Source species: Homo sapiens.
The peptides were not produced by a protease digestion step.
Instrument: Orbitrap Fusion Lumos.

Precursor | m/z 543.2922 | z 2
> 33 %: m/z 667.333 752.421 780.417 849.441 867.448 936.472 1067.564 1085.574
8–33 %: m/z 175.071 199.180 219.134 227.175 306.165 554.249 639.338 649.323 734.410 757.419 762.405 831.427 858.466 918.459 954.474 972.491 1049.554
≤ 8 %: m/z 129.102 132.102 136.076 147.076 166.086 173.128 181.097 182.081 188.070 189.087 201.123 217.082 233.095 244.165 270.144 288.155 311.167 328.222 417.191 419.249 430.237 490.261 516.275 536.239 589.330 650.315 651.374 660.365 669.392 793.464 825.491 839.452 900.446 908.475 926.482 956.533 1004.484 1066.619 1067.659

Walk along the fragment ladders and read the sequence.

The precursor ion at m/z 543.2922 carries charge 2+, so its neutral mass is 1084.570 Da.

Here is the y series, read from the C-terminus and starting from water plus a proton (19.018):
y1 132.102: +113.084 = L/I
y2 219.134: +87.032 = S
y3 306.165: +87.031 = S
y4 419.249: +113.084 = L/I
y6 669.392: +250.143 = possibly H + L/I (order not shown)
y7 825.491: +156.099 = R
y8 956.533: +131.042 = M
What is left from the last y ion to MH+: 129.04 = E

b ladder (N-terminus first), start = proton (1.007):
b ion 417.191: +416.184 = an unread stretch
b ion 554.249: +137.058 = H
b ion 667.333: +113.084 = L/I
b ion 780.417: +113.084 = L/I
b ion 867.448: +87.031 = S
b ion 954.474: +87.026 = S
Delta mass, final b ion to full peptide (MH+ minus water): 113.09 = L/I

The spectrum matches EMRHLISSL, whose calculated mass is 1084.570 Da. Telling L from I takes more than these masses.

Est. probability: 0.99
Annotated peaks: 132.102: y1, 219.134: y2, 306.165: y3, 419.249: y4, 669.392: y6, 825.491: y7, 956.533: y8, 417.191: b3, 554.249: b4, 667.333: b5, 780.417: b6, 867.448: b7, 954.474: b8, 201.123: y2-H2O, 288.155: y3-H2O, 536.239: b4-H2O, 649.323: b5-H2O, 762.405: b6-H2O, 849.441: b7-H2O, 936.472: b8-H2O, 233.095: a2, 639.338: a5, 752.421: a6, 839.452: a7, 926.482: a8, 1085.574: p, 147.076: int SS-CO, 175.071: int SS, 199.180: int LI-CO, 227.175: int LI